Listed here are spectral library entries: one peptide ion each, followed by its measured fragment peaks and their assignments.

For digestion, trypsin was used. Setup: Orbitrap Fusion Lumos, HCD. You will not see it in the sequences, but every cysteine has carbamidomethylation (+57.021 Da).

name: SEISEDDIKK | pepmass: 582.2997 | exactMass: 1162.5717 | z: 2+
| Product m/z | Height | ion |
| :--- | :--- | :--- |
| 105.804 | 47 |  |
| 105.877 | 41 |  |
| 122.426 | 45 |  |
| 129.103 | 205 | y1-H2O |
| 131.469 | 48 |  |
| 136.076 | 77 |  |
| 147.113 | 90 | y1 |
| 154.050 | 82 |  |
| 171.078 | 94 |  |
| 175.120 | 109 |  |
| 189.089 | 511 | a2 |
| 191.313 | 61 |  |
| 198.820 | 66 |  |
| 205.431 | 54 |  |
| 217.084 | 686 | b2 |
| 275.210 | 134 | y2 |
| 330.168 | 63 | b3 |
| 332.780 | 59 |  |
| 388.296 | 75 | y3 |
| 447.139 | 95 | int. SEDD |
| 474.258 | 87 | y8^2 |
| 503.320 | 76 | y4 |
| 529.770 | 78 | y9-H2O^2 |
| 560.228 | 108 |  |
| 573.285 | 72 | parent-H2O^2 |
| 618.356 | 93 | y5 |
| 747.395 | 212 | y6 |
| 834.432 | 1000 | y7 |
| 947.514 | 614 | y8 |
| 960.089 | 76 |  |
Assignment confidence: 0.99

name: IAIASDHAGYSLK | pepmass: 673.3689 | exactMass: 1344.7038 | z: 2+
| Product m/z | Height | ion |
| :--- | :--- | :--- |
| 129.104 | 526 | y1-H2O |
| 147.115 | 167 | y1 |
| 157.135 | 508 | a2 |
| 175.121 | 238 |  |
| 185.130 | 817 | b2 |
| 185.166 | 337 |  |
| 213.162 | 314 |  |
| 298.216 | 221 | b3 |
| 489.242 | 187 | y9^2 |
| 524.252 | 141 |  |
| 524.761 | 535 | y10^2 |
| 567.320 | 339 | y5 |
| 581.305 | 299 | y11^2 |
| 616.822 | 253 | y12^2 |
| 637.337 | 156 |  |
| 638.353 | 417 | y6 |
| 646.321 | 255 |  |
| 647.327 | 263 |  |
| 750.422 | 142 |  |
| 751.425 | 209 |  |
| 775.417 | 437 | y7 |
| 818.373 | 154 |  |
| 819.374 | 157 |  |
| 884.402 | 165 |  |
| 890.444 | 187 | y8 |
| 902.407 | 132 |  |
| 905.400 | 142 |  |
| 906.407 | 269 |  |
| 914.493 | 262 |  |
| 977.478 | 661 | y9 |
| 1015.535 | 327 |  |
| 1019.445 | 195 |  |
| 1020.455 | 440 |  |
| 1030.505 | 150 | y10-H2O |
| 1048.517 | 1000 | y10 |
| 1068.531 | 162 |  |
| 1130.568 | 508 |  |
| 1133.542 | 270 |  |
| 1161.601 | 377 | y11 |
| 1232.636 | 153 | y12 |
Assignment confidence: 0.99

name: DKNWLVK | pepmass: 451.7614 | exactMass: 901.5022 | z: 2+
| Product m/z | Height | ion |
| :--- | :--- | :--- |
| 119.083 | 237 |  |
| 129.103 | 1000 | y1-H2O |
| 130.087 | 376 | y1-NH3 |
| 147.114 | 677 | y1 |
| 184.110 | 82 |  |
| 195.078 | 160 |  |
| 198.126 | 78 |  |
| 199.110 | 106 |  |
| 202.085 | 82 |  |
| 209.094 | 209 |  |
| 212.105 | 87 |  |
| 226.121 | 269 | b2-H2O |
| 230.115 | 342 |  |
| 244.132 | 99 | b2 |
| 246.183 | 299 | y2 |
| 260.199 | 95 |  |
| 272.176 | 173 |  |
| 273.137 | 145 | int. NW-CO |
| 301.130 | 329 | int. NW |
| 315.174 | 100 |  |
| 340.160 | 76 |  |
| 358.177 | 85 | b3 |
| 359.267 | 149 | y3 |
| 385.735 | 116 | y6-NH3^2 |
| 394.249 | 161 | y6^2 |
| 399.242 | 77 | int. WLV |
| 412.733 | 88 |  |
| 414.217 | 493 | int. NWL |
| 461.276 | 346 |  |
| 527.229 | 78 | b4-NH3 |
| 544.256 | 117 | b4 |
| 545.349 | 169 | y4 |
| 560.345 | 268 |  |
| 629.343 | 89 | a5 |
| 640.312 | 102 | b5-NH3 |
| 642.370 | 90 | y5-NH3 |
| 657.339 | 105 | b5 |
| 659.394 | 539 | y5 |
| 673.431 | 469 |  |
| 784.463 | 112 |  |
Assignment confidence: 0.99